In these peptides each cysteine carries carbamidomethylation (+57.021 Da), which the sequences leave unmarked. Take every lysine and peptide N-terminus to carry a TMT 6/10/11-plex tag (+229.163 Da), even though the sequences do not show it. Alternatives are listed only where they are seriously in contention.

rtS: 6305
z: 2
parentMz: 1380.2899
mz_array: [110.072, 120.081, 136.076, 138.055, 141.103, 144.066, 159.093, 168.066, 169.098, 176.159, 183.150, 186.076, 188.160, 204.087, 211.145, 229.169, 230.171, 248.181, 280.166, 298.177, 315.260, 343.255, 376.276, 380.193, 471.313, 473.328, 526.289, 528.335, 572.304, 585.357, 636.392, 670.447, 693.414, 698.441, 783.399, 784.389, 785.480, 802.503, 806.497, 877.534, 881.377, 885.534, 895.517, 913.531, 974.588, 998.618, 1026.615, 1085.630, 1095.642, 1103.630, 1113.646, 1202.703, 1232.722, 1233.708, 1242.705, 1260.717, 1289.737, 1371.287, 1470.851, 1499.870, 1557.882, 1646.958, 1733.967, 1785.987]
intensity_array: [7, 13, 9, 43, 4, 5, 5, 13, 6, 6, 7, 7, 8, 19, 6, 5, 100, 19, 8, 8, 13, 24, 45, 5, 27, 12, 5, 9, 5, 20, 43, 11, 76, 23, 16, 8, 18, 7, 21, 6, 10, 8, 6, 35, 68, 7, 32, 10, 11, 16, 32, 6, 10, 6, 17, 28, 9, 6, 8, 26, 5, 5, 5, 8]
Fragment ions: y1 at 376.276, y3 at 636.392, y4 at 693.414, y5 at 806.497, y6 at 877.534, y7 at 974.588, y8 at 1103.630, y9 at 1202.703, y10 at 1289.737, y12 at 1499.870, y14 at 1733.967, b1 at 343.255, b2 at 471.313, b3 at 528.335, b4 at 585.357, b5 at 698.441, b6 at 785.480, b7 at 913.531, b8 at 1026.615, b9 at 1113.646, b10 at 1260.717, b12 at 1470.851, b13 at 1557.882, b15 at 1785.987, y8-H2O at 1085.630, b7-H2O at 895.517, b9-H2O at 1095.642, b10-H2O at 1242.705, a1 at 315.260, a5 at 670.447, a7 at 885.534, a8 at 998.618, a10 at 1232.722, parent-H2O++ at 1371.287, PA-CO internal at 141.103, PA internal at 169.098, PL-CO internal at 183.150, PL internal at 211.145, PLS-H2O internal at 280.166, PLS internal at 298.177, PLSVE internal at 526.289, imm. F at 120.081, imm. Y at 136.076, cleaved tag at 230.171
Proposed peptide: LQGGLSQLSFPLSVEPALGPYK
Reliability: confident, 99%
Formula: C123[13C]8H209N27[15N]2O35
Cleavages seen: 19 of 21
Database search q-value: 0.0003
From protein: Pregnancy zone protein (LOC506828, F1MJK3)
Observed mass: 2758.565 Da
Residues the ladder does not order: P11-L12, P20-Y21

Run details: Taxon: Bos taurus. Conditions of this sample: material: serum. Protein digestion was performed with trypsin. Run on Q Exactive.